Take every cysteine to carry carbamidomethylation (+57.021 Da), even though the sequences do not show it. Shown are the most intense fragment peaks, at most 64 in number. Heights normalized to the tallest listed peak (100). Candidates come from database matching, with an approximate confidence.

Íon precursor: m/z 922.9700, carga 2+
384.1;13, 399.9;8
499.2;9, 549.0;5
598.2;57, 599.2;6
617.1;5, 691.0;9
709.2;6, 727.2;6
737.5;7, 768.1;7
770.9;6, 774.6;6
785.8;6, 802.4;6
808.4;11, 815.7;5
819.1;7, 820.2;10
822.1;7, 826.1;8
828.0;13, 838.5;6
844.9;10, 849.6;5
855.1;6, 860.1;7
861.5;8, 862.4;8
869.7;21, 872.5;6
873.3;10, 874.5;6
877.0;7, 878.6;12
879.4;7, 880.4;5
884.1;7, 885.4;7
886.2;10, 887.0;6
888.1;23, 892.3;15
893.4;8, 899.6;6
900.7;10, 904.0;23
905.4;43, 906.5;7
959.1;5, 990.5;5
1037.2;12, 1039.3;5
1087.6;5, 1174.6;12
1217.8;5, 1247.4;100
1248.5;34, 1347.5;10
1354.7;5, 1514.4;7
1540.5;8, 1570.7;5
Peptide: VDKGVVPLAGTDGETTTQG
Certainty: 99%
Other contenders: n/a
Mods: none
Formula: C77H129N21O31
Theoretical neutral mass: 1843.9163 Da
Mass error: +4.9 ppm
Cleavage: one end was not made by the enzyme
Stretches of unproven order: K3-G4, P7-L8, A9-T16, T17-G19
Ions assigned: [(1247.4, "y(13)"), (598.2, "b(6)"), (1248.5, "y(13) isotope"), (892.3, "y(9)-NH3"), (1037.2, "y(11)"), (808.4, "b(8)"), (873.3, "y(18)++"), (499.2, "b(5)"), (862.4, "b(9)-NH3"), (861.5, "b(9)-H2O"), (399.9, "b(4)"), (893.4, "y(9)-NH3 isotope"), (1540.5, "b(16)"), (599.2, "b(6) isotope"), (815.7, "y(17)++")]

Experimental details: Enzyme used for proteolysis: trypsin. Fragmented by CID. Fragment tolerance: 0.5 m/z.